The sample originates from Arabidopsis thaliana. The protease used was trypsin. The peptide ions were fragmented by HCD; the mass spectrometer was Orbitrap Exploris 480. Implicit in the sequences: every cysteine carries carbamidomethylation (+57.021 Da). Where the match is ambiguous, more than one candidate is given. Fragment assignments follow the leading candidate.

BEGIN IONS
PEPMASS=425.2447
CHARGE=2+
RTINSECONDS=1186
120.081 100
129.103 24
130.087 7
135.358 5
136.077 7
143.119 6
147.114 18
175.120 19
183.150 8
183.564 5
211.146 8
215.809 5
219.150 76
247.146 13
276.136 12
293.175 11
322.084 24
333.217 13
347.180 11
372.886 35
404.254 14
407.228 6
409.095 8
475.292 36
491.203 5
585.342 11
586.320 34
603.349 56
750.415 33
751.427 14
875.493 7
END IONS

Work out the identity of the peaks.
147.11  y1
333.22  y3
404.25  y4
475.29  y5
603.35  y6
750.42  y7
247.15  b2
129.10  y1-H2O
130.09  y1-NH3
585.34  y6-H2O
586.32  y6-NH3
293.18  y6-H2O^2
219.15  a2
276.14  int FQ
120.08  immonium F

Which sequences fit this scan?
VFQAASVK (prob. 99%)

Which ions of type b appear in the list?
b2.

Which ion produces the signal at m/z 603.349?
For m/z 603.349, the assignment is y6: the last 6 residues (QAASVK), charge 1+.

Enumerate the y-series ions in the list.
y1, y3, y4, y5, y6 and y7.

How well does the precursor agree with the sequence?
m/z (calc) = 425.2451; error = -0.9 ppm.